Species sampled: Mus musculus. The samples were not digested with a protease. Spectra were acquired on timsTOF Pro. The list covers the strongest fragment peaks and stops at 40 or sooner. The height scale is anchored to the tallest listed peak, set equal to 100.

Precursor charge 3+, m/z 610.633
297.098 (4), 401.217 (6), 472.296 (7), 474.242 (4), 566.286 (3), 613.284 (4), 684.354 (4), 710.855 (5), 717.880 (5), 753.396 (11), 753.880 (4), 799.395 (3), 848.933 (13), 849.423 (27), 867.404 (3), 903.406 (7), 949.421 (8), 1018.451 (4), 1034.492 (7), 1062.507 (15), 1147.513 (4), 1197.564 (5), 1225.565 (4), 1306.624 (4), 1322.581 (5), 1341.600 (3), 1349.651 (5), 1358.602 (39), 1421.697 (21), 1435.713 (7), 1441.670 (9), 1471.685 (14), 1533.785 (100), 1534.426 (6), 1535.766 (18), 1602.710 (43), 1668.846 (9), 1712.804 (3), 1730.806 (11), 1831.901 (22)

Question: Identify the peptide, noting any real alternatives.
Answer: VKMLPDKDCRYALYD, 99%

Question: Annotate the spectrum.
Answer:
- b_4, 472.296
- b_12(2+), 710.855
- b_14(2+), 848.933
- y_7, 903.406
- y_11-NH3, 1341.600
- b_11, 1349.651
- y_11, 1358.602
- y_12, 1471.685
- b_13, 1533.785
- y_13, 1602.710
- y_14-H2O, 1712.804
- y_14, 1730.806